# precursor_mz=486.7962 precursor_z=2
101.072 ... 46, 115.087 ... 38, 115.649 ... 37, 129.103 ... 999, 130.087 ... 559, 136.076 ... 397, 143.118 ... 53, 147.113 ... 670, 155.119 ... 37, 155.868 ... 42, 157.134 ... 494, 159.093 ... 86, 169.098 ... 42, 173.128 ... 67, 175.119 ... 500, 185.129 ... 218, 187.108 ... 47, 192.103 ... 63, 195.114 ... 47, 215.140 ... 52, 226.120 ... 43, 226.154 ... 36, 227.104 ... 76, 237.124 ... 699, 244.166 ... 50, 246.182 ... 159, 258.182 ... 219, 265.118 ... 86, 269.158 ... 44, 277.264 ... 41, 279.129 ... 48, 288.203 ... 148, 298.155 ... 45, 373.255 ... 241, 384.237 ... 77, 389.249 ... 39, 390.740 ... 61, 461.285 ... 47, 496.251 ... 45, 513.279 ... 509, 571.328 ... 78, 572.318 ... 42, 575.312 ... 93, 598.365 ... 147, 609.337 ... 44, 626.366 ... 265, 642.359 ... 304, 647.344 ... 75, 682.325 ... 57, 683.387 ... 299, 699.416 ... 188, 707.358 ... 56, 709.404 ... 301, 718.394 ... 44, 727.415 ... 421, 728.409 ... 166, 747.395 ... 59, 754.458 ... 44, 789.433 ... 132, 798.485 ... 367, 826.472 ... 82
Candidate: RINELTVK, confident
PTMs: none | Theoretical neutral mass: 971.5764 Da | Precursor error: +1.5 ppm | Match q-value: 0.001 | Protein match: Mitochondrial-processing peptidase subunit alpha (mpp, P23955) | Protein positions: 512-519
Peak annotations:
| m/z | ion |
|---|---|
| 129.103 | y1-H2O |
| 130.087 | y1-NH3 |
| 147.113 | y1 |
| 246.182 | y2 |
| 384.237 | b3 |
| 496.251 | b4-NH3 |
| 513.279 | b4 |
| 598.365 | a5 |
| 609.337 | b5-NH3 |
| 626.366 | b5 |
| 699.416 | a6 |
| 709.404 | b6-H2O |
| 727.415 | b6 |
| 798.485 | a7 |
| 826.472 | b7 |

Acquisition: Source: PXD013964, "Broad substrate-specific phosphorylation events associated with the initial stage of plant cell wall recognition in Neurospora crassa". Species of origin: Neurospora crassa. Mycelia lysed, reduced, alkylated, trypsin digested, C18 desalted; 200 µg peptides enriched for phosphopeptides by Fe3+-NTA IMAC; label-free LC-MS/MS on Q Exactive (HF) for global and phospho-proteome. Sample details: strain: FGSC 2489; genotype: wild type; medium: Vogel's salts, pre-grown on 2% sucrose; treatment: cellobiose; dose: 0.5%; time: 2 minute. The proteins were cleaved with trypsin.